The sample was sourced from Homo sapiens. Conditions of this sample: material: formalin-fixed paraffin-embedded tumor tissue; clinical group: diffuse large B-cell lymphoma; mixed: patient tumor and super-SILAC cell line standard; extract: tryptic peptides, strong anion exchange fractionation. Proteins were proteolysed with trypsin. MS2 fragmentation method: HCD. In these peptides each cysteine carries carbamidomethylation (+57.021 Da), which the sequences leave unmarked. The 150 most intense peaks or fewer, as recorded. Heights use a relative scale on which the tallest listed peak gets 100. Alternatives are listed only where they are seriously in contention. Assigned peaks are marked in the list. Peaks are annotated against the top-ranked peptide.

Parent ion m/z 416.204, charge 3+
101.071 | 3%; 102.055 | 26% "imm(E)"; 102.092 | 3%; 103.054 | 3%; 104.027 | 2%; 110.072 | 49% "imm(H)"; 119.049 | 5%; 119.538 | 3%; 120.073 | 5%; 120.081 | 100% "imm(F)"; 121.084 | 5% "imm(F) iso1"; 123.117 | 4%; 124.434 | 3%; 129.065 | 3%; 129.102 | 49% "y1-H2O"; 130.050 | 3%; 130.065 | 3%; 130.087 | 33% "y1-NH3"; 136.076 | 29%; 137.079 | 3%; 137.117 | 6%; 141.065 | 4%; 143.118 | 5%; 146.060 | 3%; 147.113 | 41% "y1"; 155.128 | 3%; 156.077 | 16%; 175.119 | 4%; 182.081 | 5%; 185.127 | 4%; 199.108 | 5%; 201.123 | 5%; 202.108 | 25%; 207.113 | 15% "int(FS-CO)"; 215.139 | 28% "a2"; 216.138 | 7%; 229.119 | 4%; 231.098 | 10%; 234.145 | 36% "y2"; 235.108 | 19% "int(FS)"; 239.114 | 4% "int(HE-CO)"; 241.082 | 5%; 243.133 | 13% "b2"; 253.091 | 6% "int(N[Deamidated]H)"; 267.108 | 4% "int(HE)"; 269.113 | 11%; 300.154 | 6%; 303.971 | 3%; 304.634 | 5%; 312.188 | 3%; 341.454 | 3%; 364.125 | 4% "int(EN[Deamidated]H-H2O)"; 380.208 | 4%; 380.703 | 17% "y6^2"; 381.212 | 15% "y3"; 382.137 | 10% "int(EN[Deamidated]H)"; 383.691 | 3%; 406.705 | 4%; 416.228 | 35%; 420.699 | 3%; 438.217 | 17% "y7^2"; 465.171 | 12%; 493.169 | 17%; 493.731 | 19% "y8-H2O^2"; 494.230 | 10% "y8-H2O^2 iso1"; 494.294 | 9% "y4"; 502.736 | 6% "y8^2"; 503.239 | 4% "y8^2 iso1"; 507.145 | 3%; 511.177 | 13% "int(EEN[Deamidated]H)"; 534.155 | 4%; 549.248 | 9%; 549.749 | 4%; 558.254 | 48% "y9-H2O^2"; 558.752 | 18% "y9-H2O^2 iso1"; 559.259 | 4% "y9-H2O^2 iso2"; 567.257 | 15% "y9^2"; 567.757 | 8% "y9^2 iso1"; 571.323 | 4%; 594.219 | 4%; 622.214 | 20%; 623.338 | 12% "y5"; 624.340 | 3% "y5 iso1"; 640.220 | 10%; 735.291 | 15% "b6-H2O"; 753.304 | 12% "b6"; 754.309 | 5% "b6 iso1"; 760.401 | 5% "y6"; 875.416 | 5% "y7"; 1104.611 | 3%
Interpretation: LEEN[Deamidated]HELFSK
Confidence in the match: very high, 99%
Next best: n/a
Modified residues: deamidation on N4
Chemical formula: C55H83N13O20
Calculated monoisotopic mass: 1245.5877 Da
Cleavages seen: 9 of 9
Organism: Homo sapiens
Observed mass: 1245.590 Da
Residues the ladder does not order: none